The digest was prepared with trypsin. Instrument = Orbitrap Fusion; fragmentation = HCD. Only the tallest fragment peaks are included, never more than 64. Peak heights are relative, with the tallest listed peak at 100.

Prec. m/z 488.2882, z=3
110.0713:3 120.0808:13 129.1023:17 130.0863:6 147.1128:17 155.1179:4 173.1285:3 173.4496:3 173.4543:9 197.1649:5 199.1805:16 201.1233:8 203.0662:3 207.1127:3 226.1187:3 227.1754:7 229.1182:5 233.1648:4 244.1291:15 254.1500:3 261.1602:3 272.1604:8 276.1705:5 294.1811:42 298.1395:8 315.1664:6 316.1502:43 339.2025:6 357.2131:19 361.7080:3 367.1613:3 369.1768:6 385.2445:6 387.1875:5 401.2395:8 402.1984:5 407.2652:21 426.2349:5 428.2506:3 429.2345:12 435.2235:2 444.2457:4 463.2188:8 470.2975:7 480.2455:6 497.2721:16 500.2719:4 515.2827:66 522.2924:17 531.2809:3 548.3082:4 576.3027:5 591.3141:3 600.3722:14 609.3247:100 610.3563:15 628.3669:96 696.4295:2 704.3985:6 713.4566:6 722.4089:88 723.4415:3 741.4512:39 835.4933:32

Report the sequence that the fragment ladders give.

Precursor m/z 488.2882, charge 3+, neutral mass 1461.843 Da.

y ladder, read from the C-terminal end, beginning with water plus a proton (19.018):
y1 147.1128: +128.0950 = K
y2 294.1811: +147.0683 = F
y3 407.2652: +113.0841 = L/I
y4 522.2924: +115.0272 = D
y5 609.3247: +87.0323 = S
y6 722.4089: +113.0842 = L/I
y7 835.4933: +113.0844 = L/I
MH+ - last y ion: 627.36 = residues not identified by this step

The b ions, taken from the N-terminus, build up from a proton (1.007):
b2 244.1291: +243.1218 = a gap, perhaps D + K, or R + S
b3 357.2131: +113.0840 = L/I
b4 444.2457: +87.0326 = S
b5 515.2827: +71.0370 = A
b6 628.3669: +113.0842 = L/I
b7 741.4512: +113.0843 = L/I

These singly charged ions give only part of the sequence: [gap 243.1218]LSALLLSDLFK. Read L as L or I.

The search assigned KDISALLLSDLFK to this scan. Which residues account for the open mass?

243.1218 = KD (calculated 243.122)
Calculated mass 1461.844 Da; observed 1461.843 Da.

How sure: very strong
Identified fragments: 147.1128 (y1 +K) | 294.1811 (y2 +F) | 407.2652 (y3 +L) | 522.2924 (y4 +D) | 609.3247 (y5 +S) | 722.4089 (y6 +L) | 361.7080 (y6(2+)) | 835.4933 (y7 +L) | 244.1291 (b2 +KD) | 357.2131 (b3 +I) | 444.2457 (b4 +S) | 515.2827 (b5 +A) | 628.3669 (b6 +L) | 741.4512 (b7 +L) | 129.1023 (y1-18) | 130.0863 (y1-17) | 276.1705 (y2-18) | 591.3141 (y5-18) | 704.3985 (y6-18) | 226.1187 (b2-18) | 339.2025 (b3-18) | 426.2349 (b4-18) | 497.2721 (b5-18) | 723.4415 (b7-18) | 600.3722 (a6) | 713.4566 (a7) | 173.1285 (internal-IS-28) | 199.1805 (internal-LL-28) | 201.1233 (internal-IS) | 203.0662 (internal-SD) | 227.1754 (internal-LL) | 229.1182 (internal-DI) | 233.1648 (internal-LF-28) | 254.1500 (internal-ISA-18) | 261.1602 (internal-LF) | 272.1604 (internal-ISA) | 298.1395 (internal-DIS-18) | 316.1502 (internal-DIS) | 385.2445 (internal-ISAL) | 387.1875 (internal-DISA) | 429.2345 (internal-LLSD) | 463.2188 (internal-SDLF) | 120.0808 (immonium F)